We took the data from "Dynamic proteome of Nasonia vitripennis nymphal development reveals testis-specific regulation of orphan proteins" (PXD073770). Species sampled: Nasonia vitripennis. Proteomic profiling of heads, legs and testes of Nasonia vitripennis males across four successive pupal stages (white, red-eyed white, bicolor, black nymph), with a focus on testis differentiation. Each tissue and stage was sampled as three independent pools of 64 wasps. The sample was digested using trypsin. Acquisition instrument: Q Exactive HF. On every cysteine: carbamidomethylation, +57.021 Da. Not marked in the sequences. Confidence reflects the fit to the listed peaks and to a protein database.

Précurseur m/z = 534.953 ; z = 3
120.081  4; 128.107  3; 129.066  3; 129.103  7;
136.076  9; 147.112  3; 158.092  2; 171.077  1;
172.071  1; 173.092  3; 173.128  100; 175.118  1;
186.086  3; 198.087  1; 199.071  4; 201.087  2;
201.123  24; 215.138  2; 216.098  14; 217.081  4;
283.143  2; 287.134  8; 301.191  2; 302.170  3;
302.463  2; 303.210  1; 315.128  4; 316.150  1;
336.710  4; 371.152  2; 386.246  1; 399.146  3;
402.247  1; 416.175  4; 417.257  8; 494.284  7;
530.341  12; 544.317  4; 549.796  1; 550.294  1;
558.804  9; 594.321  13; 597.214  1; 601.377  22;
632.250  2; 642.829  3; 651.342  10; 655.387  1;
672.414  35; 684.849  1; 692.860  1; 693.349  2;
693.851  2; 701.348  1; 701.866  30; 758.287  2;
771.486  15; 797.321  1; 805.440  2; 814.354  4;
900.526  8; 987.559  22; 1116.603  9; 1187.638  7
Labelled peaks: y1 +K = 147.112; y2 +R = 303.210; y3 +N = 417.257; y4 +L = 530.341; y5 +A = 601.377; y5 2+ = 301.191; y6 +A = 672.414; y6 2+ = 336.710; y7 +V = 771.486; y7 2+ = 386.246; y8 +E = 900.526; y9 +S = 987.559; y9 2+ = 494.284; y10 +E = 1116.603; y10 2+ = 558.804; y11 +A = 1187.638; y11 2+ = 594.321; y12 2+ +N = 651.342; y13 2+ +T = 701.866; b2 +SL = 201.123; b3 +T = 302.170; y1-H2O = 129.103; y6-NH3 = 655.387; y10-H2O 2+ = 549.796; y10-NH3 2+ = 550.294; y12-NH3 2+ = 642.829; y13-H2O 2+ = 692.860; y13-NH3 2+ = 693.349; b8-H2O = 814.354; a2 = 173.128; int. NA-CO = 158.092; int. AE-CO = 173.092; int. NA = 186.086; int. TN-H2O = 198.087; int. ES-H2O = 199.071; int. AE = 201.087; int. LT = 215.138; int. TN = 216.098; int. ES = 217.081; int. TNA = 287.134; int. NAE = 315.128; int. SEV = 316.150; int. TNAE = 416.175; y13-NH3 2+ M+1 = 693.851
First choice: SLTNAESEVAALNRK [99%]
PTMs: none; Matched intensity: 90%; Bond coverage: 13 of 14; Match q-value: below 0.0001; Protein: Tropomyosin-1 (100113505, A0A7M7TD49); Residues whose order the peaks leave open: S1-L2